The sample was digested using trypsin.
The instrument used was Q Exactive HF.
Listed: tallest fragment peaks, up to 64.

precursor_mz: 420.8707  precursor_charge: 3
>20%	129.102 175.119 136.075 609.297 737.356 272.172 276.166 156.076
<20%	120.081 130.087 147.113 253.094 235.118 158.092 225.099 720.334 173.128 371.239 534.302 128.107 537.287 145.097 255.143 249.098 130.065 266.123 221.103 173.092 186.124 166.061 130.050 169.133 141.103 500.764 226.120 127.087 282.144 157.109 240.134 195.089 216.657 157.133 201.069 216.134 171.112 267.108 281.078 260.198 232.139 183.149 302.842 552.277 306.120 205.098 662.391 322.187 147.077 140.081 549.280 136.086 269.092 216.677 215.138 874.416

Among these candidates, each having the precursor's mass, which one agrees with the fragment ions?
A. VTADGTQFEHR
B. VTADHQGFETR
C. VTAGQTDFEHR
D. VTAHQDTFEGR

Result: B, VTADHQGFETR. The number of matched b and y ions is 2 for A, 6 for B, 1 for C and 4 for D.

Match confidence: almost certain
Assignments:
- Imm-F, 120.081
- y1-H2O, 157.109
- y1-NH3, 158.092
- a2, 173.128
- y1, 175.119
- y2, 276.166
- y4, 552.277
- y5, 609.297
- y6-NH3, 720.334
- y6, 737.356
- y7, 874.416